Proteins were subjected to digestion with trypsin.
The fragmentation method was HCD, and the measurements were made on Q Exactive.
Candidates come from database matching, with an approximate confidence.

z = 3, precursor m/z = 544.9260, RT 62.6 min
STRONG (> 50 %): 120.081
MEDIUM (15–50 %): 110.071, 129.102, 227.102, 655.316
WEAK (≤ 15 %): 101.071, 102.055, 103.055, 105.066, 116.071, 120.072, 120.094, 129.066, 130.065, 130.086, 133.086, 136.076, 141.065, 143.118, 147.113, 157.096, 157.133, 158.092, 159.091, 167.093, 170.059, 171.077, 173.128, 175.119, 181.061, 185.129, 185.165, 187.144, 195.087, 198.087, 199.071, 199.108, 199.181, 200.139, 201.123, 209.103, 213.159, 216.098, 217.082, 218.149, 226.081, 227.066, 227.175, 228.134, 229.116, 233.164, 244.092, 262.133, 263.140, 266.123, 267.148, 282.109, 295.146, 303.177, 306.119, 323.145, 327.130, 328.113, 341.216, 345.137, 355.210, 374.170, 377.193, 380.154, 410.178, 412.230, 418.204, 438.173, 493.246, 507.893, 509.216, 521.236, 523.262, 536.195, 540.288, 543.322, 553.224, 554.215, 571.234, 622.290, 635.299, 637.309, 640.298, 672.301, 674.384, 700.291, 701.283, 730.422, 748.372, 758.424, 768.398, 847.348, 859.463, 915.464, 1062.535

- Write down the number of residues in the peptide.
  Residue count: 14.

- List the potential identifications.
  QDTPEFFIDQGHAK
Confidence in the match: 99%

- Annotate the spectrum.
  y1	147.113
y2	218.149
y3	355.210
y4	412.230
y5	540.288
y6	655.316
y7	768.398
y8	915.464
y9	1062.535
b2	244.092
b3	345.137
b5	571.234
y1-H2O	129.102
y1-NH3	130.086
y2-H2O	200.139
y2-NH3	201.123
y5-NH3	523.262
y5-NH3^2	262.133
y6-H2O	637.309
b2-H2O	226.081
b2-NH3	227.066
b3-H2O	327.130
b3-NH3	328.113
b5-H2O	553.224
b6-H2O	700.291
b6-NH3	701.283
a1	101.071
a2	216.098
internal GH-CO	167.093
internal GH	195.087
internal DT-H2O	199.071
internal TP	199.108
internal HA	209.103
internal DT	217.082
internal PE	227.102
internal ID	229.116
internal GHA	266.123
internal FF-CO	267.148
internal FF	295.146
internal QGH	323.145
internal PEF	374.170
internal DQGH	438.173
internal PEFF	521.236
Imm-E	102.055
Imm-H	110.071
Imm-F	120.081